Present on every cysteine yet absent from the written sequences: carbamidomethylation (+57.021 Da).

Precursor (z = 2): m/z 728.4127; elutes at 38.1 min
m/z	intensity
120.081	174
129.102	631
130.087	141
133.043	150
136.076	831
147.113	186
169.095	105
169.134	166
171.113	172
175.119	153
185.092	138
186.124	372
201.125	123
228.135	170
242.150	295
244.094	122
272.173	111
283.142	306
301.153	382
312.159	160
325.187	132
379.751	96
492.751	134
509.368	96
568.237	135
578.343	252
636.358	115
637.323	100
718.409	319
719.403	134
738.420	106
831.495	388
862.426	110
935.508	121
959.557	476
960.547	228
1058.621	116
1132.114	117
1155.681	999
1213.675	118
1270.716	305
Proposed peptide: GKDPVQLETLSIR, probability 99%
Mods: none | Chemical formula: C63H110N18O21 | Error: +1.1 ppm | Share of listed intensity explained: 56% | Bonds covered: 7 of 12 | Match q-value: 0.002
Fragment annotation:
120.081	174	n/a
129.102	631	n/a
130.087	141	n/a
133.043	150	n/a
136.076	831	n/a
147.113	186	n/a
169.095	105	b2-NH3
169.134	166	n/a
171.113	172	n/a
175.119	153	y1
185.092	138	n/a
186.124	372	b2
201.125	123	internal LS
228.135	170	internal VQ
242.150	295	internal QL
244.094	122	n/a
272.173	111	n/a
283.142	306	b3-H2O
301.153	382	b3
312.159	160	internal DPV
325.187	132	internal PVQ
379.751	96	n/a
492.751	134	n/a
509.368	96	n/a
568.237	135	n/a
578.343	252	y10^2+
636.358	115	n/a
637.323	100	n/a
718.409	319	y6
719.403	134	parent-H2O^2+
738.420	106	b7
831.495	388	y7
862.426	110	n/a
935.508	121	n/a
959.557	476	y8
960.547	228	n/a
1058.621	116	y9
1132.114	117	n/a
1155.681	999	y10
1213.675	118	n/a
1270.716	305	y11

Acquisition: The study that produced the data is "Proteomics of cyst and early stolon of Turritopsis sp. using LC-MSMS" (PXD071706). The sample: organism: Turritopsis sp; material: cyst; treatment: mechanical injury. Digest: trypsin. Instrument: LTQ Orbitrap (fragmentation by HCD).